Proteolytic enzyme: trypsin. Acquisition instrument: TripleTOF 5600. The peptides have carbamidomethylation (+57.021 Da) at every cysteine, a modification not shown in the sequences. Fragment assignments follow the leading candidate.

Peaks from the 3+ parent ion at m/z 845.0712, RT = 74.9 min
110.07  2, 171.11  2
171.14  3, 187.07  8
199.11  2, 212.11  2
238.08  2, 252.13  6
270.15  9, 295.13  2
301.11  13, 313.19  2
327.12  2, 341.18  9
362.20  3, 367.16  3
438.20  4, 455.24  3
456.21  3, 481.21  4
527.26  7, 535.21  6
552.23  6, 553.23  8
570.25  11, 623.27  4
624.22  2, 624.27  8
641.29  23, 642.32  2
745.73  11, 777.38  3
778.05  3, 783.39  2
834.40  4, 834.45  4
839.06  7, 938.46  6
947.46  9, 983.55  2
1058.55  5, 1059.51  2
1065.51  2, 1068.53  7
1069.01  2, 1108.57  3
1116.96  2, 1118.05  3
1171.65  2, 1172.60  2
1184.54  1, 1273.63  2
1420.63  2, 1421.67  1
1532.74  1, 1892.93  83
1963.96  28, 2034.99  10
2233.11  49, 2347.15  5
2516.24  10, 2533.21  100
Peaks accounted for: {"1892.93": "y18", "1963.96": "y19", "2034.99": "y20", "1068.53": "y21++", "2233.11": "y22", "2347.15": "y23", "187.07": "b2", "301.11": "b3", "570.25": "b6", "641.29": "b7", "1532.74": "y14-H2O", "938.46": "y18-NH3++", "1059.51": "y21-H2O++", "481.21": "b5-H2O", "553.23": "b6-NH3", "623.27": "b7-H2O", "624.27": "b7-NH3", "839.06": "precursor-H2O+++", "2533.21": "precursor", "199.11": "internal PT", "252.13": "internal PTA-H2O", "270.15": "internal PTA", "341.18": "internal PTAA"}
Candidate peptides:
  DANPTAAPTSGNQHLSHGSSQLSQK | fairly confident
Calculated monoisotopic mass: 2532.1953 Da | Precursor error: -1.4 ppm | Precursor neutral mass: 2532.192 Da | Order not shown by the fragments: D1-A2, P8-K25